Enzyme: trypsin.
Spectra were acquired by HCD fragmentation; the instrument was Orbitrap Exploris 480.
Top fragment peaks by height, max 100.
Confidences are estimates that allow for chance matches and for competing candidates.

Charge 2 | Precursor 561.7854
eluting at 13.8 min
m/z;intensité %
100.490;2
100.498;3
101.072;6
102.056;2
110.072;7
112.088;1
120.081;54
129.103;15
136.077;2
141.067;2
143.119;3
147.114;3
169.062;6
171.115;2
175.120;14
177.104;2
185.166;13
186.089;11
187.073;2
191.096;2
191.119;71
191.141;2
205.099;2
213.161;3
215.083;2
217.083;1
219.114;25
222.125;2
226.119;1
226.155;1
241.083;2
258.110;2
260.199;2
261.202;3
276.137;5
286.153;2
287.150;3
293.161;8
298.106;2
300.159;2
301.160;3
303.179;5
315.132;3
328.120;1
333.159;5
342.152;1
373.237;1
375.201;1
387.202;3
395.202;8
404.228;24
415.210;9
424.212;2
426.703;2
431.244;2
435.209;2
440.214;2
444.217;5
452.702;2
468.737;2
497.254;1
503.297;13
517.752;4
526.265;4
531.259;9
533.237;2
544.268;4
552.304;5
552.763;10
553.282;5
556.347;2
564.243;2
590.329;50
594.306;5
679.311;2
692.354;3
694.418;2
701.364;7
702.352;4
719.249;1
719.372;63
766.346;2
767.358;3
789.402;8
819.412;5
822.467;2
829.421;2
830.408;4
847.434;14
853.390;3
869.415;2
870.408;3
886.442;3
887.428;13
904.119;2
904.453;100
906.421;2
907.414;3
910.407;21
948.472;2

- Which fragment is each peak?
  175.120 (y1 +R) | 303.179 (y2 +Q) | 404.228 (y3 +T) | 503.297 (y4 +V) | 590.329 (y5 +S) | 719.372 (y6 +E) | 847.434 (y7 +Q) | 904.453 (y8 +G) | 526.265 (y9(2+) +F) | 219.114 (b2 +AF) | 276.137 (b3 +G) | 533.237 (b5 +QE) | 286.153 (y2-NH3) | 387.202 (y3-NH3) | 701.364 (y6-H2O) | 702.352 (y6-NH3) | 829.421 (y7-H2O) | 830.408 (y7-NH3) | 415.210 (y7-H2O(2+)) | 886.442 (y8-H2O) | 887.428 (y8-NH3) | 444.217 (y8-NH3(2+)) | 517.752 (y9-NH3(2+)) | 191.119 (a2) | 177.104 (int FG-CO) | 186.089 (int GQ) | 205.099 (int FG) | 217.083 (int ES) | 258.110 (int QE) | 315.132 (int GQE) | 333.159 (int FGQ) | 101.072 (immonium Q) | 102.056 (immonium E) | 112.088 (immonium R-NH3) | 120.081 (immonium F)

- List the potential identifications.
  {"AFGQESVTQR": "99%"}

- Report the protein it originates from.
  Stage 0 sporulation protein A homolog (spo0A, A0A6N7IQ84, Desulfofundulus thermobenzoicus), residues 86 to 95 (not unique: other genes encoding it, 1).